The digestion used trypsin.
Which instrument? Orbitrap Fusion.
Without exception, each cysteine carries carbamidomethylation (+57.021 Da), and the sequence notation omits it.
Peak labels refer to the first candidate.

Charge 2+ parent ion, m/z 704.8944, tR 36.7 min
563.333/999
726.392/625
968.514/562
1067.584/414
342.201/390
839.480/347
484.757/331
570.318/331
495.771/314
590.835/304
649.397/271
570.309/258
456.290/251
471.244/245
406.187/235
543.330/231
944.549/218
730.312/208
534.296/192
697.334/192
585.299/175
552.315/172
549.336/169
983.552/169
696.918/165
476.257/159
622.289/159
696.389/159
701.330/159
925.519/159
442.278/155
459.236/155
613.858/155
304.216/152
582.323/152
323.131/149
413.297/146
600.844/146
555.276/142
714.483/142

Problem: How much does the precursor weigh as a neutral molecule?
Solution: The neutral mass is 1407.774 Da, from (m/z − 1.00728) × 2.

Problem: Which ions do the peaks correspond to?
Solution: {"y4": 563.333, "y5 +Y": 726.392, "y6 +L": 839.480, "y7 +E": 968.514, "y7^2": 484.757, "y8 +V": 1067.584, "y8^2": 534.296, "y9^2 +L": 590.835, "b3 +LDL": 342.201, "b5 +VE": 570.309, "y9-17^2": 582.323, "p-17^2": 696.389}

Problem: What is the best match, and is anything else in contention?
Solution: LDLVELYPYKR (99%)

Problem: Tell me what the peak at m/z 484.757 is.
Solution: m/z 484.757 is y7^2: the last 7 residues (ELYPYKR), charge 2+.

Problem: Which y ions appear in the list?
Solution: y4, y5, y6, y7, y8 and y9.

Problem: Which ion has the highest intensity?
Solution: m/z 563.333 is due to y4, that is, the last 4 residues (PYKR), charge 1+.